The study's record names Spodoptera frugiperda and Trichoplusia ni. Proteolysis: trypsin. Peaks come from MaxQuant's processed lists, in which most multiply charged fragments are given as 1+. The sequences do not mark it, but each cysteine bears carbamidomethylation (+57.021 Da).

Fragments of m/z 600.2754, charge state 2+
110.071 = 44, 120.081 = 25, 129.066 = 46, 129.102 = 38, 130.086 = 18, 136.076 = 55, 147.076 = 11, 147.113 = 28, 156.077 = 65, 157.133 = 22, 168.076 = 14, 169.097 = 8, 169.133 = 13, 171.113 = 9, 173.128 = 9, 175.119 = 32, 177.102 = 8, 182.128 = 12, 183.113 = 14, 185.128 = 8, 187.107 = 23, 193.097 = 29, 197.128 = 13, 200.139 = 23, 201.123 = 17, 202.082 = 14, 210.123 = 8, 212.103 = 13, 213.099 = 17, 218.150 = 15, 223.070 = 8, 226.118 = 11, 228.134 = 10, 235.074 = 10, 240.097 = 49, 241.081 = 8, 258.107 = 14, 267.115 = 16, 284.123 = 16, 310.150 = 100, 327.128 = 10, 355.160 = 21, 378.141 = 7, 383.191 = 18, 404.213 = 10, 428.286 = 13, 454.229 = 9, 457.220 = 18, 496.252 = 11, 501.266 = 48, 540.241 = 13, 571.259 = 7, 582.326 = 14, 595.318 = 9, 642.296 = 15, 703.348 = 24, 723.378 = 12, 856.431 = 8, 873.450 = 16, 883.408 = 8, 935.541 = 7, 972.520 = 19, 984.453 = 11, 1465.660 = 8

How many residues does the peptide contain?
Residue count: 11.

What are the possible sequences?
{"EQSNVANFPGH": "confident"}

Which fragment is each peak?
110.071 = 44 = imm. H, 120.081 = 25 = imm. F, 129.066 = 46 = ?, 129.102 = 38 = ?, 130.086 = 18 = ?, 136.076 = 55 = ?, 147.076 = 11 = ?, 147.113 = 28 = ?, 156.077 = 65 = y1, 157.133 = 22 = ?, 168.076 = 14 = ?, 169.097 = 8 = ?, 169.133 = 13 = ?, 171.113 = 9 = ?, 173.128 = 9 = ?, 175.119 = 32 = ?, 177.102 = 8 = ?, 182.128 = 12 = ?, 183.113 = 14 = ?, 185.128 = 8 = ?, 187.107 = 23 = ?, 193.097 = 29 = ?, 197.128 = 13 = ?, 200.139 = 23 = ?, 201.123 = 17 = ?, 202.082 = 14 = ?, 210.123 = 8 = ?, 212.103 = 13 = ?, 213.099 = 17 = y2, 218.150 = 15 = ?, 223.070 = 8 = ?, 226.118 = 11 = ?, 228.134 = 10 = ?, 235.074 = 10 = ?, 240.097 = 49 = b2-H2O, 241.081 = 8 = b2-NH3, 258.107 = 14 = b2, 267.115 = 16 = ?, 284.123 = 16 = ?, 310.150 = 100 = y3, 327.128 = 10 = b3-H2O, 355.160 = 21 = ?, 378.141 = 7 = ?, 383.191 = 18 = ?, 404.213 = 10 = ?, 428.286 = 13 = ?, 454.229 = 9 = ?, 457.220 = 18 = y4, 496.252 = 11 = ?, 501.266 = 48 = ?, 540.241 = 13 = b5-H2O, 571.259 = 7 = y5, 582.326 = 14 = ?, 595.318 = 9 = ?, 642.296 = 15 = y6, 703.348 = 24 = ?, 723.378 = 12 = ?, 856.431 = 8 = ?, 873.450 = 16 = ?, 883.408 = 8 = ?, 935.541 = 7 = ?, 972.520 = 19 = ?, 984.453 = 11 = ?, 1465.660 = 8 = ?